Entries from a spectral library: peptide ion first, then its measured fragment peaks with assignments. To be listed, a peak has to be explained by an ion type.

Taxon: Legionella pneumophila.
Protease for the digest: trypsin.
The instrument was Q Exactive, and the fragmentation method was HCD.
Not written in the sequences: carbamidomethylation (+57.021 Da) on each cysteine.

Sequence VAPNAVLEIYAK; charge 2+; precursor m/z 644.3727
102.056=0.06 = imm. E,129.103=0.25 = y1-H2O,130.087=0.11 = y1-NH3,136.076=0.48 = imm. Y,143.118=0.48 = a2
147.113=0.31 = y1,169.097=0.06 = internal-AP,171.113=0.39 = b2,184.108=0.15 = internal-PN-CO,185.165=0.08 = internal-VL-CO
186.088=0.05 = internal-NA,200.140=0.06 = y2-H2O,201.124=0.31 = y2-NH3,212.103=0.79 = internal-PN,213.160=0.06 = internal-VL
215.139=0.11 = internal-LE-CO,218.150=0.18 = y2,235.108=0.06 = internal-YA,243.134=0.10 = internal-LE,283.140=0.61 = internal-APN
284.198=0.06 = internal-AVL,285.157=0.05 = internal-NAV,354.214=0.14 = a4,365.182=0.19 = b4-NH3,381.214=0.30 = y3
382.209=0.26 = b4,413.239=0.05 = internal-AVLE,494.298=0.23 = y4,495.294=0.07 = internal-PNAVL,550.805=0.08 = y10-NH3(2+)
559.317=1.00 = y10(2+),594.836=0.06 = y11(2+),623.342=0.30 = y5,736.426=0.98 = y6,835.494=0.45 = y7
906.532=0.65 = y8,1020.575=0.56 = y9,1117.628=0.29 = y10
Est. probability: 0.99

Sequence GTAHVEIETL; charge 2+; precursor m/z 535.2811
102.056=0.21 = imm. E,110.072=0.22 = imm. H,131.082=0.01 = a2,132.102=0.85 = y1,141.066=0.03 = b2-H2O
159.077=0.04 = b2,201.123=0.01 = internal-VE-CO,203.103=0.03 = internal-ET-CO,209.104=0.04 = internal-AH,209.140=0.01 = internal-HV-CO
212.103=0.01 = b3-H2O,213.087=0.10 = internal-ET-H2O,215.139=0.24 = y2-H2O,229.119=0.02 = internal-VE,231.098=0.05 = internal-ET
233.150=1.00 = y2,237.135=0.04 = internal-HV,243.134=0.07 = internal-EI,308.172=0.06 = internal-AHV,339.178=0.12 = a4
344.182=0.09 = y3-H2O,348.167=0.03 = internal-HVE-H2O,349.163=0.03 = b4-H2O,366.177=0.05 = internal-HVE,367.173=0.25 = b4
409.220=0.04 = internal-TAHV,437.215=0.04 = internal-AHVE,438.247=0.16 = a5,448.231=0.04 = b5-H2O,457.266=0.02 = y4-H2O
466.242=0.42 = b5,469.733=0.01 = b9(2+),479.262=0.03 = internal-HVEI,526.275=0.02 = precursor-H2O(2+),567.289=0.08 = a6
577.273=0.10 = b6-H2O,595.284=0.63 = b6,680.373=0.12 = a7,690.359=0.09 = b7-H2O,708.369=0.55 = b7
809.417=0.11 = a8,819.401=0.10 = b8-H2O,822.437=0.02 = y7-H2O,837.412=0.49 = b8,920.450=0.14 = b9-H2O
938.460=0.12 = b9
Est. probability: 0.99

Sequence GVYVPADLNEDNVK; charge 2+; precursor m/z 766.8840
129.102=0.08 = a2,130.086=0.01 = y1-NH3,136.076=0.92 = imm. Y,141.102=0.03 = internal-PA-CO,147.113=0.04 = y1
157.097=0.07 = b2,169.097=0.05 = internal-PA,197.128=0.01 = internal-VP,228.134=0.01 = internal-LN,235.144=0.20 = internal-VY-CO
263.139=0.04 = internal-VY,284.124=0.05 = internal-PAD,320.160=1.00 = b3,360.224=0.03 = y3,391.234=0.12 = a4
397.208=0.03 = internal-PADL,419.229=0.07 = b4,431.232=0.05 = internal-YVPA,475.251=0.04 = y4,511.251=0.02 = internal-PADLN
557.772=0.24 = y10(2+),604.294=0.03 = y5,607.307=0.03 = y11(2+),640.294=0.04 = internal-PADLNE,718.337=0.07 = y6
831.421=0.09 = y7,946.448=0.08 = y8,1017.485=0.07 = y9,1096.527=0.03 = y10-H2O,1097.512=0.06 = y10-NH3
1114.537=1.00 = y10,1213.606=0.04 = y11,1376.668=0.02 = y12
Est. probability: 0.99

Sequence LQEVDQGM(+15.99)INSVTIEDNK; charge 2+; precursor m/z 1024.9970
101.071=0.04 = imm. Q,129.102=0.18 = y1-H2O,130.086=0.04 = y1-NH3,147.113=0.09 = y1,183.113=0.04 = internal-VT-H2O
201.123=0.05 = internal-VT,211.108=0.03 = internal-EV-H2O,214.155=0.04 = a2,215.139=0.04 = internal-TI,225.123=0.24 = b2-NH3
229.118=0.04 = internal-EV,242.150=1.00 = b2,243.134=0.04 = internal-IE,244.093=0.08 = internal-DQ,244.129=0.06 = y2-NH3
258.108=0.15 = internal-QE,261.156=0.44 = y2,326.134=0.07 = internal-EVD-H2O,339.166=0.04 = internal-QEV-H2O,340.150=0.07 = internal-IED-H2O
343.161=0.05 = internal-VDQ,344.145=0.03 = internal-EVD,354.166=0.09 = b3-NH3,357.177=0.15 = internal-QEV,358.161=0.30 = internal-IED
359.156=0.03 = y3-NH3,371.192=0.90 = b3,376.183=0.30 = y3,442.266=0.08 = a4,448.150=0.05 = internal-DQGM(+15.99)
453.234=0.04 = b4-NH3,470.261=0.16 = b4,472.204=0.08 = internal-QEVD,487.215=0.17 = y4-H2O,505.225=0.72 = y4
567.277=0.05 = b5-H2O,585.288=0.11 = b5,618.310=0.30 = y5,695.336=0.04 = b6-H2O,696.318=0.04 = b6-NH3
713.346=0.05 = b6,719.357=0.83 = y6,770.369=0.03 = b7,818.426=0.15 = y7,905.459=0.22 = y8
917.403=0.06 = b8,1002.476=0.04 = y9-NH3,1019.501=0.38 = y9,1030.484=0.04 = b9,1132.585=0.20 = y10
1215.621=0.04 = y11-CH4SO,1272.643=0.15 = y12-CH4SO,1279.620=0.06 = y11,1336.641=0.27 = y12,1400.702=0.03 = y13-CH4SO
1447.673=0.07 = y13-NH3,1464.701=0.07 = y13,1515.728=0.09 = y14-CH4SO,1579.728=0.17 = y14,1678.797=0.04 = y15
1807.838=0.05 = y16
Est. probability: 0.99